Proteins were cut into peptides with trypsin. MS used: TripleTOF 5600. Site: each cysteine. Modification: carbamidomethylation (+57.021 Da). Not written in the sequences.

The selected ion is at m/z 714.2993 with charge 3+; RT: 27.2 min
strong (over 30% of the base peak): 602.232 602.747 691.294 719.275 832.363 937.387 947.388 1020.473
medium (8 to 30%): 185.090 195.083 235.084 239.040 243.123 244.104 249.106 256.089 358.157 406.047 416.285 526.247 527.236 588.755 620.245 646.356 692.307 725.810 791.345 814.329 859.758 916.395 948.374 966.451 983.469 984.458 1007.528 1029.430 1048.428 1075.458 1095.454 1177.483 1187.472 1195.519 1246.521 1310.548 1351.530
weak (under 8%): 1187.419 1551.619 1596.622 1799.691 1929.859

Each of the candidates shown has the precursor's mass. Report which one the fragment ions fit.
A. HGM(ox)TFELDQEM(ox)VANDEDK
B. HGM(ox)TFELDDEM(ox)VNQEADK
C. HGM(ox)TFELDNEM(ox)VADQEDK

A, that is, HGM(ox)TFELDQEM(ox)VANDEDK. The number of matched b and y ions is 12 for A, 5 for B and 5 for C.

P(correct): 0.99
Identified fragments: 195.083 is b2; 358.157 is int. ELD; 588.755 is y10-H2O^2+; 602.232 is y5-H2O; 602.747 is b10^2+; 620.245 is y5; 691.294 is y6; 692.307 is y6 isotope; 719.275 is b6; 725.810 is b12^2+; 814.329 is b7-H2O; 832.363 is b7; 937.387 is y8; 947.388 is b8; 1048.428 is y9-H2O; 1075.458 is b9; 1177.483 is y10-NH3; 1187.472 is b10-NH3; 1351.530 is b11; 1551.619 is y13; 1799.691 is y15